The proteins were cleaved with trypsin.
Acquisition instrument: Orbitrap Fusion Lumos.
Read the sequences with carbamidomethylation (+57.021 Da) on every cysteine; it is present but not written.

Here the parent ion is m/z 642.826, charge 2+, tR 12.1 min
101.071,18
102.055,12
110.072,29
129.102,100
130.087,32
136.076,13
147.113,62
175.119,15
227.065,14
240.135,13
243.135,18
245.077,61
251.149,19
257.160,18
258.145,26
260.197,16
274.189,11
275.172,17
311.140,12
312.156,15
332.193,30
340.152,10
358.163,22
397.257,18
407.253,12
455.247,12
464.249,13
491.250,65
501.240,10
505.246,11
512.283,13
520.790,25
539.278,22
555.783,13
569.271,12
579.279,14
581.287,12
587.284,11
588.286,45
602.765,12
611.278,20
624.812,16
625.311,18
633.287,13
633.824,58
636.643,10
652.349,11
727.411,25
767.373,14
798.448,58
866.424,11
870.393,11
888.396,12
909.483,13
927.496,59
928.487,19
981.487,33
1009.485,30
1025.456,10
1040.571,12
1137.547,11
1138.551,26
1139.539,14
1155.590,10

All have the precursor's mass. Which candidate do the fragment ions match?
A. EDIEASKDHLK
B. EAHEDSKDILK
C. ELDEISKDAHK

Choose A, EDIEASKDHLK. Matched b and y ions stand at 14 for A, 5 for B and 9 for C.

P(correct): 99%
Annotated peaks:
ion	m/z
y1-H2O	129.102
y1	147.113
b2	245.077
y8	927.496
y7	798.448
precursor-H2O++	633.824
y1-NH3	130.087
imm(H)	110.072
y6	727.411
y9++	520.790
b3	358.163
HL internal	251.149
IE internal	243.135
y3	397.257
y2	260.197
b2-H2O	227.065
y8++	464.249
y4	512.283
y8-H2O	909.483
y8-H2O++	455.247
y9	1040.571
a1	102.055
b8	888.396
b8-H2O	870.393
b9	1025.456
b3-H2O	340.152